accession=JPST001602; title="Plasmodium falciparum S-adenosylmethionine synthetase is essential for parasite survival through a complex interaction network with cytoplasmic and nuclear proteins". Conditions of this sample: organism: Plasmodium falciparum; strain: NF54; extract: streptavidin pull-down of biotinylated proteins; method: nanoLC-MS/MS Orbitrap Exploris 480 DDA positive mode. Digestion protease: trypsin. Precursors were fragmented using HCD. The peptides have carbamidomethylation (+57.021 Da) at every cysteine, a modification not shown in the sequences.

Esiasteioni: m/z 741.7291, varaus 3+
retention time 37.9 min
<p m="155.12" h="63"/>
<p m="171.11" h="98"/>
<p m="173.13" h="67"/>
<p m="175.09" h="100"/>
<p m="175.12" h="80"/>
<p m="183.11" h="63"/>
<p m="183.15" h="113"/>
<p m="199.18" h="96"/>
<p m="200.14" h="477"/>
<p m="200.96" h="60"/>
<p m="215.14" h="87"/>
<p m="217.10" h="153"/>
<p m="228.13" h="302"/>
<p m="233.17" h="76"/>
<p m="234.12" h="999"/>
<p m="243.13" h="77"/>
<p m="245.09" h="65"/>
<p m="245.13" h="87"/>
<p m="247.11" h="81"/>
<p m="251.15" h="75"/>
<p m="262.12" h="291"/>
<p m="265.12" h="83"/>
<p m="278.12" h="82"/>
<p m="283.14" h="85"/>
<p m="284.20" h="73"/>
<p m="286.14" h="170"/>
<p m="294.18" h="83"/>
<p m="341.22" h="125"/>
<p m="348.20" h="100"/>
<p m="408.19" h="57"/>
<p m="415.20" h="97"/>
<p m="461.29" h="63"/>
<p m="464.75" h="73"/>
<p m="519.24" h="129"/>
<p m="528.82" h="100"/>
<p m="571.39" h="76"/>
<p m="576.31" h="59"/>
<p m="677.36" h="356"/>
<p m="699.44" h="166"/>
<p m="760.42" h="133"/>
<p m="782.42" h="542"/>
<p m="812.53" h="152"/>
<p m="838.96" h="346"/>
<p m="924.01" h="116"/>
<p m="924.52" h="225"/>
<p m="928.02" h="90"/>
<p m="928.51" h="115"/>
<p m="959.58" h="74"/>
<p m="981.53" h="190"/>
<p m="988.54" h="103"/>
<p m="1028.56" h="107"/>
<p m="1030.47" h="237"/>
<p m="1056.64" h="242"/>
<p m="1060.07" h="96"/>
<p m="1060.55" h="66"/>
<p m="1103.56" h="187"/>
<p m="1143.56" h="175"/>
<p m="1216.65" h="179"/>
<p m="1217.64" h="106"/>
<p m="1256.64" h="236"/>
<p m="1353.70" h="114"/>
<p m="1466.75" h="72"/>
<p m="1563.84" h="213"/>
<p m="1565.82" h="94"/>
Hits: {"NFDGILPIHIDIDKINEEK": 0.99}
Mods: none
Error: +3.2 ppm
Matched intensity: 59%
Labelled peaks: a2 = 234.12, y13^2+ = 782.42, internal IN-28 = 200.14, y11^2+ = 677.36, y14^2+ = 838.96, internal IN = 228.13, b2 = 262.12, y16^2+ isotope = 924.52, y13 = 1563.84, y17^2+ = 981.53, y9 = 1103.56, y10 = 1216.65, internal DGI = 286.14, y6 = 760.42, y4 = 519.24, y16^2+ = 924.01, y11 = 1353.70, b11-18 = 1217.64, y8 = 988.54, internal PIH = 348.20, internal GI = 171.11, internal IH = 251.15, internal GIL = 284.20, b2-17 = 245.09, internal LPIH = 461.29, internal PIHID = 576.31